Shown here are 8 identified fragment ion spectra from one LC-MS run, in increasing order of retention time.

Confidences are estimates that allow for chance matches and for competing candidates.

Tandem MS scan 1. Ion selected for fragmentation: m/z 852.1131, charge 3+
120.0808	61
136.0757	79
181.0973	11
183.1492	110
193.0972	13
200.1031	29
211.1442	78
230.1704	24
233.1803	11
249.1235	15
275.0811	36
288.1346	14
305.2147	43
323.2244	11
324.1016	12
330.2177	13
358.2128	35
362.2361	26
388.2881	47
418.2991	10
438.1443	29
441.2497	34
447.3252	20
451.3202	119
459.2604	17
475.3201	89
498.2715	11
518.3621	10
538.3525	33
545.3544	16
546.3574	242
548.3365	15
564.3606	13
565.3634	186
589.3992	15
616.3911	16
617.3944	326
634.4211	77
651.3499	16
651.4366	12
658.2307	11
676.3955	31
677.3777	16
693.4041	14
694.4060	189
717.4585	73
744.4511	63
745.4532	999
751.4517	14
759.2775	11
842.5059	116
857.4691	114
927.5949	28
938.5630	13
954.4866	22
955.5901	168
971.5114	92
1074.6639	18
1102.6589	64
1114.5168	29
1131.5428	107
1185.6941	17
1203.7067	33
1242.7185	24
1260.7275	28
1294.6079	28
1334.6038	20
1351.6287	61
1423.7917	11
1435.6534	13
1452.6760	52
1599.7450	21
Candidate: [TMTpro]-GIAAQPLFTGYC[Carbamidomethyl]NYENK[TMTpro], very high, 99%
Mods: a TMTpro tag on the N-terminus, carbamidomethylation on C12 and a TMTpro tag on K17
Mass error: -0.3 ppm
Explained intensity: 89%
Bonds covered: 16 of 16
Stretches of unproven order: none
Ions assigned:
451.3202 → y1
565.3634 → y2
694.4060 → y3
857.4691 → y4
971.5114 → y5
1131.5428 → y6
1294.6079 → y7
1351.6287 → y8
1452.6760 → y9
1599.7450 → y10
362.2361 → b1
475.3201 → b2
546.3574 → b3
617.3944 → b4
745.4532 → b5
842.5059 → b6
955.5901 → b7
1102.6589 → b8
1203.7067 → b9
1260.7275 → b10
1423.7917 → b11
548.3365 → y2-NH3
676.3955 → y3-H2O
677.3777 → y3-NH3
954.4866 → y5-NH3
1114.5168 → y6-NH3
1334.6038 → y8-NH3
1435.6534 → y9-NH3
938.5630 → b7-NH3
1185.6941 → b9-H2O
1242.7185 → b10-H2O
447.3252 → a2
518.3621 → a3
589.3992 → a4
717.4585 → a5
927.5949 → a7
1074.6639 → a8
183.1492 → internal PL-CO
200.1031 → internal AQ
211.1442 → internal PL
249.1235 → internal FT
275.0811 → internal C[Carbamidomethyl]N
324.1016 → internal YC[Carbamidomethyl]
358.2128 → internal PLF
438.1443 → internal YC[Carbamidomethyl]N
459.2604 → internal PLFT
120.0808 → imm F
136.0757 → imm Y
305.2147 → intact tag

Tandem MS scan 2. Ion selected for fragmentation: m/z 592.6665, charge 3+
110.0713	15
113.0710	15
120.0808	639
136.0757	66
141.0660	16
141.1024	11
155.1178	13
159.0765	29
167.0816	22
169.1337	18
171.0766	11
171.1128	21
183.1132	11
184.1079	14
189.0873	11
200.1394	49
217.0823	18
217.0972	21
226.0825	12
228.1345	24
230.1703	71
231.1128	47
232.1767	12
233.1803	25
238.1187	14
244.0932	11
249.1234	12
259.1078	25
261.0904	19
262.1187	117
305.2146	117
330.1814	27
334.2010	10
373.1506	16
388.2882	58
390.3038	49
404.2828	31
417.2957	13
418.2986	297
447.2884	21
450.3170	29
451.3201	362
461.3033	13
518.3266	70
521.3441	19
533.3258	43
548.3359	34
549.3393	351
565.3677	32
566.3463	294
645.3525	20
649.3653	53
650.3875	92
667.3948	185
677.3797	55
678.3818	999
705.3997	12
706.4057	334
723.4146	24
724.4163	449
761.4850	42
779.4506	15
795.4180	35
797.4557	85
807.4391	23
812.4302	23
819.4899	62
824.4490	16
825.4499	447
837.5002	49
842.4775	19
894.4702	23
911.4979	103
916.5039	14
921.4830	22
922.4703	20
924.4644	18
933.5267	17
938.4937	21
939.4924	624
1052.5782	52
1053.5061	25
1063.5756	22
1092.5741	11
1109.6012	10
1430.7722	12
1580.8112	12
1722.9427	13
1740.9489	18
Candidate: [TMTpro]-LMEFNLGTDK[TMTpro], very high, 99%
Mods: a TMTpro tag on the N-terminus and a TMTpro tag on K10
Mass error: -0.4 ppm
Explained intensity: 82%
Bonds covered: 9 of 9
Source protein: Exocyst complex component 5 (Exoc5, P97878)
Stretches of unproven order: none
Ions assigned:
451.3201 → y1
566.3463 → y2
667.3948 → y3
334.2010 → y3 2+
724.4163 → y4
837.5002 → y5
418.2986 → b1
549.3393 → b2
678.3818 → b3
825.4499 → b4
939.4924 → b5
1052.5782 → b6
1109.6012 → b7
548.3359 → y2-H2O
706.4057 → y4-H2O
819.4899 → y5-H2O
933.5267 → y6-H2O
807.4391 → b4-H2O
921.4830 → b5-H2O
922.4703 → b5-NH3
1092.5741 → b7-NH3
390.3038 → a1
521.3441 → a2
650.3875 → a3
797.4557 → a4
911.4979 → a5
141.0660 → internal GT-H2O
159.0765 → internal GT
171.1128 → internal LG
189.0873 → internal TD-CO
200.1394 → internal NL-CO
217.0823 → internal TD
228.1345 → internal NL
261.0904 → internal ME
262.1187 → internal FN
120.0808 → imm F
305.2146 → intact tag

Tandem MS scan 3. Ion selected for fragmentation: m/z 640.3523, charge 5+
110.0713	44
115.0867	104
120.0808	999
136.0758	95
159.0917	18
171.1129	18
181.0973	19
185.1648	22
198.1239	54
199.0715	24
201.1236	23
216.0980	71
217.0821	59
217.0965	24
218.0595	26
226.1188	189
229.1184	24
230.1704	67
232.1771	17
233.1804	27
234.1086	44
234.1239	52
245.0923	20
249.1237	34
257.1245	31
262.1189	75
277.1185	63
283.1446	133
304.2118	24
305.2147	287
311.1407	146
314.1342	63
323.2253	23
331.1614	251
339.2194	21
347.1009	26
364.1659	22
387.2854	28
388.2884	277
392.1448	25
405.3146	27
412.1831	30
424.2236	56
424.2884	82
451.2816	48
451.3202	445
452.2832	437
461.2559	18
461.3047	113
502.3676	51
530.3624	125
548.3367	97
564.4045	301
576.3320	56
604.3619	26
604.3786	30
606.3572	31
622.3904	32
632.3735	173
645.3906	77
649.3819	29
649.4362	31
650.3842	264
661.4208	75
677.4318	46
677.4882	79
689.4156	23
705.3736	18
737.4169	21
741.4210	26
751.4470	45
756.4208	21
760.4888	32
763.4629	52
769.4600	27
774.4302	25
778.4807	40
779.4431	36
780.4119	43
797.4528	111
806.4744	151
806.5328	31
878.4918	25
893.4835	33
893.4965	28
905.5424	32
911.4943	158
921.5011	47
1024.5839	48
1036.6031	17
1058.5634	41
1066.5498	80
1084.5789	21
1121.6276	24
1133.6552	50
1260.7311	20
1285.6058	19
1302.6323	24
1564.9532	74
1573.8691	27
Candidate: [TMTpro]-FPTFNFEDPK[TMTpro]FEVLDK[TMTpro]PQS, very high, 99%
Mods: a TMTpro tag on the N-terminus, a TMTpro tag on K10 and a TMTpro tag on K16
Mass error: -0.5 ppm
Explained intensity: 48%
Bonds covered: 10 of 18
Source protein: ATP synthase peripheral stalk subunit F6, mitochondrial (Atp5pf, P21571)
Stretches of unproven order: P2-T3, E7-D8, P9-L14, Q18-S19
Ions assigned:
234.1086 → y2
331.1614 → y3
763.4629 → y4
878.4918 → y5
452.2832 → b1
650.3842 → b3
797.4528 → b4
911.4943 → b5
1058.5634 → b6
1302.6323 → b8
216.0980 → y2-H2O
217.0821 → y2-NH3
314.1342 → y3-NH3
632.3735 → b3-H2O
779.4431 → b4-H2O
893.4835 → b5-H2O
1285.6058 → b8-NH3
424.2884 → a1
622.3904 → a3
769.4600 → a4
392.1448 → internal FED
645.3906 → internal DPK[TMTpro]
661.4208 → internal LDK[TMTpro]
677.4318 → internal PK[TMTpro]F
760.4888 → internal VLDK[TMTpro]
774.4302 → internal EDPK[TMTpro]
806.4744 → internal PK[TMTpro]FE
905.5424 → internal PK[TMTpro]FEV
120.0808 → imm F
305.2147 → intact tag

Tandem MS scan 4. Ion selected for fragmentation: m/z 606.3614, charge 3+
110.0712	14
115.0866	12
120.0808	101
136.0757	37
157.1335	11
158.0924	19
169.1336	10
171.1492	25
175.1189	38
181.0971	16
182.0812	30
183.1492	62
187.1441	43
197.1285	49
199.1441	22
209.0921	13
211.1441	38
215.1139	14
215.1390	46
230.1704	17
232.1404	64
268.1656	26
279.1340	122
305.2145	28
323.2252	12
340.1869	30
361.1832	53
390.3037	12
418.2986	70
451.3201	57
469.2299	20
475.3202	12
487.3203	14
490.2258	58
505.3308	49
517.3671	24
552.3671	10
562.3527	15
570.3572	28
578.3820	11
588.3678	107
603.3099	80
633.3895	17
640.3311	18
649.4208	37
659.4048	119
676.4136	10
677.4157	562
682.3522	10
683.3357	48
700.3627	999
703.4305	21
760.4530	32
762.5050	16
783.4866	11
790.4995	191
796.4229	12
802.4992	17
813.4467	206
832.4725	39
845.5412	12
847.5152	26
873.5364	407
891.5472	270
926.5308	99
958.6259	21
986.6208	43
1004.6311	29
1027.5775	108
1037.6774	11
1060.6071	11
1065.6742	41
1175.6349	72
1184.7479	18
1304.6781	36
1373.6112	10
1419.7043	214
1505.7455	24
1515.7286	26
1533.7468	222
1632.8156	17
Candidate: [TMTpro]-LSTAITLLPLEEGR, very high, 99%
Mods: a TMTpro tag on the N-terminus
Mass error: -0.4 ppm
Explained intensity: 73%
Bonds covered: 12 of 13
Source protein: Pleckstrin homology-like domain, family B, member 1 (Phldb1, A0ABK0LXJ5)
Stretches of unproven order: T3-A4
Ions assigned:
175.1189 → y1
232.1404 → y2
361.1832 → y3
181.0971 → y3 2+
490.2258 → y4
603.3099 → y5
700.3627 → y6
813.4467 → y7
926.5308 → y8
1027.5775 → y9
418.2986 → b1
505.3308 → b2
677.4157 → b4
790.4995 → b5
891.5472 → b6
1004.6311 → b7
158.0924 → y1-NH3
215.1139 → y2-NH3
682.3522 → y6-H2O
683.3357 → y6-NH3
796.4229 → y7-NH3
487.3203 → b2-H2O
588.3678 → b3-H2O
659.4048 → b4-H2O
873.5364 → b6-H2O
986.6208 → b7-H2O
390.3037 → a1
578.3820 → a3
649.4208 → a4
762.5050 → a5
183.1492 → internal LP-CO
187.1441 → internal IT-CO
197.1285 → internal IT-H2O
211.1441 → internal LP
215.1390 → internal IT
340.1869 → internal PLE
469.2299 → internal PLEE
305.2145 → intact tag

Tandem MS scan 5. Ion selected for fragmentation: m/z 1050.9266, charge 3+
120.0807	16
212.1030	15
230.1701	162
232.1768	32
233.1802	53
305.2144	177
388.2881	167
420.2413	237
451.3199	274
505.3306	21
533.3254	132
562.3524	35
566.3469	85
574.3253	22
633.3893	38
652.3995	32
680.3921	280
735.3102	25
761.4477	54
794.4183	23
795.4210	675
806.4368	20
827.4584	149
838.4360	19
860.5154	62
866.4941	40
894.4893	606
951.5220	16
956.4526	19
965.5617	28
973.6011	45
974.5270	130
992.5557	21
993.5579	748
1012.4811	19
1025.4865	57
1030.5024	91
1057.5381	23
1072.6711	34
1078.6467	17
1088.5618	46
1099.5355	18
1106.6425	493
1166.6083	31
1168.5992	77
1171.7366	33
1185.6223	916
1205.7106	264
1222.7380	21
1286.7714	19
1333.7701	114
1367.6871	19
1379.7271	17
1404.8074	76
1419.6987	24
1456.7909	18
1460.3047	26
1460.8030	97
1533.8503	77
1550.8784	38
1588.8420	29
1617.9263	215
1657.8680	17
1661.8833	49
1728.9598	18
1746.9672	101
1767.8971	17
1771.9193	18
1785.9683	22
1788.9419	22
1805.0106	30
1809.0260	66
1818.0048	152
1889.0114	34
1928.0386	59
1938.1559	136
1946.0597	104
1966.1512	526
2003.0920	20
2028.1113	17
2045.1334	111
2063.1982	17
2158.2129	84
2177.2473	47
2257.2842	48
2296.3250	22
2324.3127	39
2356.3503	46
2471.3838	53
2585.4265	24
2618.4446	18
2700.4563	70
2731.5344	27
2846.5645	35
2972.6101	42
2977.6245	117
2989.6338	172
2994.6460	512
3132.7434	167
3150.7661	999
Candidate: [TMTpro]-DLFDVVIVQAEK[TMTpro]PNFFNDK[TMTpro], very high, 99%
Mods: a TMTpro tag on the N-terminus, a TMTpro tag on K12 and a TMTpro tag on K19
Mass error: -0.1 ppm
Explained intensity: 77%
Bonds covered: 18 of 18
Stretches of unproven order: none
Ions assigned:
451.3199 → y1
566.3469 → y2
827.4584 → y4
974.5270 → y5
1088.5618 → y6
1185.6223 → y7
1617.9263 → y8
1746.9672 → y9
1818.0048 → y10
1946.0597 → y11
2045.1334 → y12
2158.2129 → y13
2257.2842 → y14
2356.3503 → y15
2618.4446 → y17
2731.5344 → y18
420.2413 → b1
533.3254 → b2
680.3921 → b3
795.4210 → b4
894.4893 → b5
993.5579 → b6
1106.6425 → b7
1205.7106 → b8
1333.7701 → b9
1404.8074 → b10
1533.8503 → b11
1966.1512 → b12
2063.1982 → b13
2177.2473 → b14
2324.3127 → b15
2471.3838 → b16
2585.4265 → b17
2700.4563 → b18
1168.5992 → y7-NH3
1728.9598 → y9-H2O
1928.0386 → y11-H2O
2028.1113 → y12-NH3
505.3306 → a2
652.3995 → a3
866.4941 → a5
965.5617 → a6
1078.6467 → a7
1938.1559 → a12
2296.3250 → a15
3150.7661 → parent
212.1030 → internal PN
562.3524 → internal EK[TMTpro]
633.3893 → internal AEK[TMTpro]
735.3102 → internal PNFFND
761.4477 → internal QAEK[TMTpro]
120.0807 → imm F
305.2144 → intact tag

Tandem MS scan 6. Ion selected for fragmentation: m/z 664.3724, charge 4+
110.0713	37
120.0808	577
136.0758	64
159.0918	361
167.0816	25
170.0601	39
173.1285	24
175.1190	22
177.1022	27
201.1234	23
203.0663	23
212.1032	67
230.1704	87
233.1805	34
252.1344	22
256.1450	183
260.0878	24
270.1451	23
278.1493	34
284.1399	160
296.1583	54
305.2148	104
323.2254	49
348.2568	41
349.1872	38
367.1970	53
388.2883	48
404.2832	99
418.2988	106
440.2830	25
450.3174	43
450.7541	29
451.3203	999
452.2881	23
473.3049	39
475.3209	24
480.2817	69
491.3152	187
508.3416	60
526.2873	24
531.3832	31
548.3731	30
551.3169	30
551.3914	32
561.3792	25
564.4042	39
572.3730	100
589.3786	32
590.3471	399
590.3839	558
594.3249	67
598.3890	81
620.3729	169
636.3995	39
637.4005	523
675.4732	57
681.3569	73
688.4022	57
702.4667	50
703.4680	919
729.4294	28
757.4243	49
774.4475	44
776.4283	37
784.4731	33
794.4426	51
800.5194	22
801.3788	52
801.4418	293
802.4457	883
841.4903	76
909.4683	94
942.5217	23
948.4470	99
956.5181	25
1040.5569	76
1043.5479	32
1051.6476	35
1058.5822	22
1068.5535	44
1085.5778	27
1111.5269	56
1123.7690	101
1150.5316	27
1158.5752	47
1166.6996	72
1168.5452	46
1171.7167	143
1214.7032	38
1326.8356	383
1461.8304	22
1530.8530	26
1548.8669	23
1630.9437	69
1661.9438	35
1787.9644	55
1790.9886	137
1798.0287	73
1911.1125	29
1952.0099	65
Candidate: [TMTpro]-VSVIPPTALNSIDSDGFWK[TMTpro], very high, 99%
Mods: a TMTpro tag on the N-terminus and a TMTpro tag on K19
Mass error: -0.3 ppm
Explained intensity: 51%
Bonds covered: 12 of 18
Stretches of unproven order: P6-I12
Ions assigned:
451.3203 → y1
637.4005 → y2
784.4731 → y3
841.4903 → y4
956.5181 → y5
1043.5479 → y6
1158.5752 → y7
1952.0099 → y15
404.2832 → b1
491.3152 → b2
590.3839 → b3
703.4680 → b4
800.5194 → b5
620.3729 → y2-NH3
473.3049 → b2-H2O
572.3730 → b3-H2O
1051.6476 → b8-H2O
675.4732 → a4
173.1285 → internal SI-CO
201.1234 → internal SI
203.0663 → internal DS
252.1344 → internal PTA-H2O
260.0878 → internal SDG
270.1451 → internal PTA
278.1493 → internal PPT-H2O
296.1583 → internal PPT
367.1970 → internal PPTA
480.2817 → internal PPTAL
594.3249 → internal PPTALN
120.0808 → imm F
159.0918 → imm W
305.2148 → intact tag

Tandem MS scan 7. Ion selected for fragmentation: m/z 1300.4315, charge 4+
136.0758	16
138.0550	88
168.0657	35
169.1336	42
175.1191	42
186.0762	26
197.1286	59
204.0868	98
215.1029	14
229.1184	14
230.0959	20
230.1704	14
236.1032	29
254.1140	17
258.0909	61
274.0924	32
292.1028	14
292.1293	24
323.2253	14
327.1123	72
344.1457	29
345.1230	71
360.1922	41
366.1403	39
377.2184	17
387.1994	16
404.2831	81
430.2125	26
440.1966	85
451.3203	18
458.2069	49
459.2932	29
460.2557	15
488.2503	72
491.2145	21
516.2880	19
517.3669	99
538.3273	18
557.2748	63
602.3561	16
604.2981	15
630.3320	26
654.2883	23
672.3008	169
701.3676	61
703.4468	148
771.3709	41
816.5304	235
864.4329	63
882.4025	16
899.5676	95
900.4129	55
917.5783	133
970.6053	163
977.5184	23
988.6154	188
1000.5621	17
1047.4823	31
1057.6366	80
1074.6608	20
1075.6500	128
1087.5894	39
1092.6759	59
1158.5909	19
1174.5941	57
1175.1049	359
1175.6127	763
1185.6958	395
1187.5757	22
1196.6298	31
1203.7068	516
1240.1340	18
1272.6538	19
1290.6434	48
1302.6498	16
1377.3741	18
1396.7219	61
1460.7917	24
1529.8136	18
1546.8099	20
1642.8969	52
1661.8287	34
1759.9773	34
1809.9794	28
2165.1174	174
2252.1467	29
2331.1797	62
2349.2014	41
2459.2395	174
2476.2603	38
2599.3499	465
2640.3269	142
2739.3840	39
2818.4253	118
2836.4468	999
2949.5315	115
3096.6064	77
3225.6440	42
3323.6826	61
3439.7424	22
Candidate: [TMTpro]-VLWLTASQPC[Carbamidomethyl]SIVDVEFLPVYQPSPEESK[TMTpro]DPTLYANNVQR, very high, 99%
Mods: a TMTpro tag on the N-terminus, carbamidomethylation on C10 and a TMTpro tag on K29
Mass error: +0.7 ppm
Explained intensity: 79%
Bonds covered: 28 of 39
Source protein: 1-acylglycerol-3-phosphate O-acyltransferase 7 (Lysophosphatidic acid acyltransferase, eta) (Predicted) (Lpcat4, A6HP43)
Stretches of unproven order: P9-C10, S11-V13, D14-V15, Y21-Q22, P25-E27, S28-K29, P31-T32, N37-Q39
Ions assigned:
175.1191 → y1
516.2880 → y4
630.3320 → y5
701.3676 → y6
864.4329 → y7
977.5184 → y8
1175.6127 → y10
1290.6434 → y11
1809.9794 → y13
2165.1174 → y16
2252.1467 → y17
2349.2014 → y18
1175.1049 → y18 2+
2640.3269 → y20
2739.3840 → y21
2836.4468 → y22
2949.5315 → y23
3096.6064 → y24
3225.6440 → y25
3439.7424 → y27
404.2831 → b1
517.3669 → b2
703.4468 → b3
816.5304 → b4
917.5783 → b5
988.6154 → b6
1075.6500 → b7
1203.7068 → b8
1460.7917 → b10
1759.9773 → b13
1158.5909 → y10-NH3
2331.1797 → y18-H2O
2459.2395 → y19-H2O
2818.4253 → y22-H2O
899.5676 → b5-H2O
970.6053 → b6-H2O
1057.6366 → b7-H2O
1185.6958 → b8-H2O
1529.8136 → b11-H2O
1642.8969 → b12-H2O
169.1336 → internal PV-CO
197.1286 → internal PV
215.1029 → internal VD
229.1184 → internal VE
230.0959 → internal PC[Carbamidomethyl]-CO
258.0909 → internal PC[Carbamidomethyl]
292.1293 → internal YQ
327.1123 → internal PC[Carbamidomethyl]S-H2O
344.1457 → internal DVE
345.1230 → internal PC[Carbamidomethyl]S
360.1922 → internal PVY
458.2069 → internal PC[Carbamidomethyl]SI
488.2503 → internal PVYQ
491.2145 → internal DVEF
557.2748 → internal PC[Carbamidomethyl]SIV
672.3008 → internal PC[Carbamidomethyl]SIVD
136.0758 → imm Y

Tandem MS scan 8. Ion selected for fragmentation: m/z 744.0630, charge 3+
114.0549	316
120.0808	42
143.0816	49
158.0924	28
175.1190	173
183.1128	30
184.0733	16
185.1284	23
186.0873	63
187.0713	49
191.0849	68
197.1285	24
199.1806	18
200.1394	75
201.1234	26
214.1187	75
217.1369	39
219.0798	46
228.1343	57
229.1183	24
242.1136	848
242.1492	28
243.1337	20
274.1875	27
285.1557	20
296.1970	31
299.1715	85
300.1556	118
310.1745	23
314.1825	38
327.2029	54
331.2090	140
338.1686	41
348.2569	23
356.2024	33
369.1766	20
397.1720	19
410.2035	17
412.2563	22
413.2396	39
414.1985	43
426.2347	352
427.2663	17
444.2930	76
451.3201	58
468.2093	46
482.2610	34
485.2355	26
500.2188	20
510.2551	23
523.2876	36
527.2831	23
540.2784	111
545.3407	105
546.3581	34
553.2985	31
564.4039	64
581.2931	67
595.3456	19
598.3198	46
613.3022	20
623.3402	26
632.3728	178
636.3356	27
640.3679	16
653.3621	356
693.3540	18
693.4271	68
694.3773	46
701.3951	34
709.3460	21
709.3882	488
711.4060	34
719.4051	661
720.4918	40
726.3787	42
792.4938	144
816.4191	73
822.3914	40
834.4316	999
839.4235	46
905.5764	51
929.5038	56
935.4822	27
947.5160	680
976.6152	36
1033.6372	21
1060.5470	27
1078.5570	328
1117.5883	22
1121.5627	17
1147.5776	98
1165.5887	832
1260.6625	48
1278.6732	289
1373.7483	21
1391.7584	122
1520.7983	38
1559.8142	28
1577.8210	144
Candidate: [Acetyl]-AQLANIGELLSMLDSSTLGVR, very high, 99%
Mods: acetylation on the N-terminus
Mass error: -0.1 ppm
Explained intensity: 81%
Bonds covered: 19 of 20
Source protein: Hamartin (Tsc1, Q9Z136)
Stretches of unproven order: L3-A4
Ions assigned:
175.1190 → y1
274.1875 → y2
331.2090 → y3
444.2930 → y4
545.3407 → y5
632.3728 → y6
719.4051 → y7
834.4316 → y8
947.5160 → y9
1078.5570 → y10
1165.5887 → y11
1278.6732 → y12
1391.7584 → y13
1520.7983 → y14
1577.8210 → y15
114.0549 → b1
242.1136 → b2
426.2347 → b4
540.2784 → b5
653.3621 → b6
839.4235 → b8
158.0924 → y1-NH3
314.1825 → y3-NH3
427.2663 → y4-NH3
701.3951 → y7-H2O
816.4191 → y8-H2O
929.5038 → y9-H2O
1060.5470 → y10-H2O
1147.5776 → y11-H2O
1260.6625 → y12-H2O
1373.7483 → y13-H2O
1559.8142 → y15-H2O
338.1686 → b3-NH3
636.3356 → b6-NH3
693.3540 → b7-NH3
935.4822 → b9-NH3
214.1187 → a2
327.2029 → a3
183.1128 → internal LS-H2O
185.1284 → internal LA
186.0873 → internal AN
187.0713 → internal GE
191.0849 → internal SM-CO
200.1394 → internal NI-CO
201.1234 → internal LS
219.0798 → internal SM
228.1343 → internal NI
229.1183 → internal LD
242.1492 → internal QL
243.1337 → internal EL
285.1557 → internal NIG
299.1715 → internal LAN
300.1556 → internal IGE
412.2563 → internal LANI
413.2396 → internal IGEL
414.1985 → internal NIGE

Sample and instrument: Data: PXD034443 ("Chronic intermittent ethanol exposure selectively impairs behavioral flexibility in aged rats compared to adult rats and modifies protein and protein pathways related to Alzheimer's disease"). Biological source: Rattus norvegicus. The sample: material: hippocampus; time: young adult (8 weeks old at start); tmt mix: ethanol gavage and water gavage rats; fraction: 11. Protease used: trypsin. These spectra were measured on Q Exactive HF.